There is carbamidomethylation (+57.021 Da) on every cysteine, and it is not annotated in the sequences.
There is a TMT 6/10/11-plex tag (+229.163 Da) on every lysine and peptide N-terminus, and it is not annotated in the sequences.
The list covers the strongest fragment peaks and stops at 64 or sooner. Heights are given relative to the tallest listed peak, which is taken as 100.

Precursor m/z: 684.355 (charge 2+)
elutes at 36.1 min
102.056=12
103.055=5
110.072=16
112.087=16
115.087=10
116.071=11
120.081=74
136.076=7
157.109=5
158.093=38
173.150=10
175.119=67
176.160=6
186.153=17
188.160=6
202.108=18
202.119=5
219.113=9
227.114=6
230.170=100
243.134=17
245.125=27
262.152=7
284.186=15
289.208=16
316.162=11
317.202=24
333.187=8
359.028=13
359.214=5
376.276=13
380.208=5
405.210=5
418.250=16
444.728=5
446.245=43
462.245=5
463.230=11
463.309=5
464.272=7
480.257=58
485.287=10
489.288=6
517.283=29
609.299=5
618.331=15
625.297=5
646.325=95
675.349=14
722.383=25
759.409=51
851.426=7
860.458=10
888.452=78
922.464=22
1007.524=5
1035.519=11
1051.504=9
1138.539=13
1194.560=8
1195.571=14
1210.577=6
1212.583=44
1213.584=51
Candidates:
1. SEAELEFASR (prob. 99%)
Mods: only the fixed ones; Chemical formula: C56[13C]4H95N14[15N]O21; Matched intensity: 74%; Measured neutral mass: 1366.695 Da
What each peak is: 175.119: y1+; 262.152: y2+; 333.187: y3+; 480.257: y4+; 609.299: y5+; 722.383: y6+; 851.426: y7+; 922.464: y8+; 1051.504: y9+; 317.202: b1+; 446.245: b2+; 517.283: b3+; 646.325: b4+; 759.409: b5+; 888.452: b6+; 1035.519: b7+; 157.109: y1-H2O+; 158.093: y1-NH3+; 245.125: y2-NH3+; 316.162: y3-NH3+; 462.245: y4-H2O+; 463.230: y4-NH3+; 289.208: a1+; 418.250: a2+; 489.288: a3+; 618.331: a4+; 860.458: a6+; 1007.524: a7+; 675.349: precursor-H2O++; 219.113: internal FA; 243.134: internal EL; 102.056: imm. E; 112.087: imm. R-NH3; 120.081: imm. F; 230.170: whole tag

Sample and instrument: The origin of the sample is Mus musculus. Experimental condition: strain: C57BL/6 background; material: tibialis anterior muscle; health: mixed: healthy and Duchenne muscular dystrophy models; time: 80 weeks of age; multiplexed genotypes: wild type, mdx, mdx52 (3 mice each); fraction: IEF fraction 30. Proteolysis: trypsin. The instrument was Q Exactive, and the fragmentation method was HCD.